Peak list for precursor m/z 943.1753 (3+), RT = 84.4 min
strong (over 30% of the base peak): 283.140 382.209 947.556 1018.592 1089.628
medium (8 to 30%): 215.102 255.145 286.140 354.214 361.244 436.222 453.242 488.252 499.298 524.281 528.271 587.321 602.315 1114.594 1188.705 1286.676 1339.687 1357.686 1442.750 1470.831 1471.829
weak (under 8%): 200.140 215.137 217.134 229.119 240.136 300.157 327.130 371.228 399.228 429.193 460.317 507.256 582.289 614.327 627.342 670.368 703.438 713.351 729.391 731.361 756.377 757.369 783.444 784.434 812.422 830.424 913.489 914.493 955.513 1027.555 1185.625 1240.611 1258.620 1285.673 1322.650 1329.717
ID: VDALEVEKADTSVPGQVAAPFSGVVTLK
Posterior probability: 0.50
Next best: VDAIEVEKADTSVPGQVAAPFSGVVTLK (prob. 0.50)
Leucine and isoleucine cannot be told apart here.
Precursor neutral mass: 2826.504 Da
Assignments, taking the likeliest candidate:
283.14  internal-PGQ
947.56  y9
1089.63  y11
1018.59  y10
382.21  internal-VPGQ
1357.69  b13
1339.69  b13-H2O
524.28  internal-PGQVAA
286.14  b3
1188.71  y12
1471.83  y15 13C
1470.83  y15
587.32  internal-PFSGVV
361.24  y3
215.10  b2
488.25  internal-PFSGV
528.27  b5
371.23  a4
703.44  y7
460.32  y4
756.38  b7
627.34  b6
955.51  b9
1027.56  y21-H2O 2+
1258.62  b12
1240.61  b12-H2O
240.14  internal-AAP
399.23  b4
229.12  internal-EV
200.14  internal-KA
300.16  internal-DAL

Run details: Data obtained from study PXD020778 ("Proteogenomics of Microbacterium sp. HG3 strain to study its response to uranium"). The sample under study is from Microbacterium sp. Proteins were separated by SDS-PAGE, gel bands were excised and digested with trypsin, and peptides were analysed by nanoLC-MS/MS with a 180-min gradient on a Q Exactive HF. Protein digestion was performed with trypsin. Acquisition instrument: Q Exactive HF.